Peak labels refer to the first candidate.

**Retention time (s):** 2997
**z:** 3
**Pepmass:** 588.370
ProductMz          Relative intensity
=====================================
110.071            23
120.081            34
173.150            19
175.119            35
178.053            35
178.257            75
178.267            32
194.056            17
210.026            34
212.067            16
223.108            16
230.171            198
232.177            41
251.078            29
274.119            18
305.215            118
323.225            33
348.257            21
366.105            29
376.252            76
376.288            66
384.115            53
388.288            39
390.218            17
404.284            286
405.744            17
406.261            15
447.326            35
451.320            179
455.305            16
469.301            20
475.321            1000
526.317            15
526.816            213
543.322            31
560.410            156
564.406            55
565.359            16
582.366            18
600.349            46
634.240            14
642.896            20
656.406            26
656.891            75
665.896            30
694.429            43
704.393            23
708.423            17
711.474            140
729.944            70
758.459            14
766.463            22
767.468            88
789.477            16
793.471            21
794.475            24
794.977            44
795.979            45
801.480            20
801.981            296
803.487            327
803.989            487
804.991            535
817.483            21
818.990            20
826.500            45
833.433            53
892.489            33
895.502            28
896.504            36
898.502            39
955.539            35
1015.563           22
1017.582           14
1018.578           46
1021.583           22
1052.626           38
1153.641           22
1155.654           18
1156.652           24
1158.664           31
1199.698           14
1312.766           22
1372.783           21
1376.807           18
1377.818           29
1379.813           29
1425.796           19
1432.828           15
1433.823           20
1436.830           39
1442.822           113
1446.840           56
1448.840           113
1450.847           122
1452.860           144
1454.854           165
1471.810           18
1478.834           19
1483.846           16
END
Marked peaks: 451.320 y1 +K[TMTpro]; 564.406 y2 +L; 711.474 y3 +F; 826.500 y4 +D; 955.539 y5 +E; 694.429 y6^2 +K[TMTpro]; 376.252 b1 +[TMTpro]-A; 469.301 b3^2 +K[TMTpro]E; 1052.626 b4 +D; 526.816 b4^2; 1199.698 b5 +F; 600.349 b5^2; 1312.766 b6 +L; 656.891 b6^2; 348.257 a1; 582.366 prec-H2O^3; 120.081 Imm-F; 305.215 tag ion
Proposed peptide: [TMTpro]-AK[TMTpro]EDFLK[TMTpro] - high
PTMs: a TMTpro tag on the N-terminus, a TMTpro tag on K2 and a TMTpro tag on K7
Intensity explained: 17%
Bond coverage: 6 of 6
Organism: Mus musculus
Precursor neutral mass: 1762.088 Da

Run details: Organism: Mus musculus. The sample: material: heart. Protein digestion was performed with trypsin. Recorded with HCD fragmentation (instrument: Orbitrap Fusion Lumos).